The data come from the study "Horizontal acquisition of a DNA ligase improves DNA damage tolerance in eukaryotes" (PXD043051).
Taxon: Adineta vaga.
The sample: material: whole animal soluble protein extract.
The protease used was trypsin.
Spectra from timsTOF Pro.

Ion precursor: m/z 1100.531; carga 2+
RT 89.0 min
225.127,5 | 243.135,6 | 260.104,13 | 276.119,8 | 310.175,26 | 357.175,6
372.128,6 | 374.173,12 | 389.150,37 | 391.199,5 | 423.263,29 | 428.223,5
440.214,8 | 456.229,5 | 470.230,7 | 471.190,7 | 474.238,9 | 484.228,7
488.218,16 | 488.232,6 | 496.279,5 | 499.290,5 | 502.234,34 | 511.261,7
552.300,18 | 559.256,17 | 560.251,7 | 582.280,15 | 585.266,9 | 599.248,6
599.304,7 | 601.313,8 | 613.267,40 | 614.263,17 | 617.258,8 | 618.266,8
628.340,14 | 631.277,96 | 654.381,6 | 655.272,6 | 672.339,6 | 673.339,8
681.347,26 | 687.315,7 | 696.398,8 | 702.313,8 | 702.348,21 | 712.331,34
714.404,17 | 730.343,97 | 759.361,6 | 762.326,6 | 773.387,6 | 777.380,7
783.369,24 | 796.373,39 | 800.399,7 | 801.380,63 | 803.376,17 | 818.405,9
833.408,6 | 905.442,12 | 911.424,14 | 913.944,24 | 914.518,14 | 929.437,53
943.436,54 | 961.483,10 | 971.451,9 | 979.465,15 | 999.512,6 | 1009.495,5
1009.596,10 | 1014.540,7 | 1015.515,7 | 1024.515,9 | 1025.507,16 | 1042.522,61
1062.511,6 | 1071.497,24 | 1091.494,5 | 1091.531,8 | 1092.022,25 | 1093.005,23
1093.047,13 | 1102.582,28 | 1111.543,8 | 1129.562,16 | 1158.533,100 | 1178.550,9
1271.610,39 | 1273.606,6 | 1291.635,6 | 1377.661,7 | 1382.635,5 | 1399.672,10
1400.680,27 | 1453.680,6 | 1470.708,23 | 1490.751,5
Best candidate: EIMQEVAQLSQFDEELYK (prob. 99%)
Formula: C97H150N22O34S
Calculated mass: 2199.0406 Da
Share of listed intensity explained: 69%
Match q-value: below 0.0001
Precursor neutral mass: 2199.047 Da
Order not fixed by the main ion series: E1-I2, Y17-K18
Fragment matches: 310.175 -> y2, 423.263 -> y3, 552.300 -> y4, 681.347 -> y5, 796.373 -> y6, 943.436 -> y7, 1071.497 -> y8, 1158.533 -> y9, 1271.610 -> y10, 1399.672 -> y11, 1470.708 -> y12, 913.944 -> y15^2+, 979.465 -> y16^2+, 243.135 -> b2, 374.173 -> b3, 502.234 -> b4, 631.277 -> b5, 730.343 -> b6, 801.380 -> b7, 929.437 -> b8, 1042.522 -> b9, 1129.562 -> b10, 1382.635 -> y11-NH3, 1453.680 -> y12-NH3, 905.442 -> y15-NH3^2+, 225.127 -> b2-H2O, 484.228 -> b4-H2O, 613.267 -> b5-H2O, 712.331 -> b6-H2O, 783.369 -> b7-H2O, 911.424 -> b8-H2O, 1024.515 -> b9-H2O, 1025.507 -> b9-NH3, 1111.543 -> b10-H2O, 474.238 -> a4, 702.348 -> a6, 773.387 -> a7, 1091.531 -> prec-H2O^2+, 1092.022 -> prec-NH3^2+, 357.175 -> int QEV, 389.150 -> int MQE, 488.218 -> int MQEV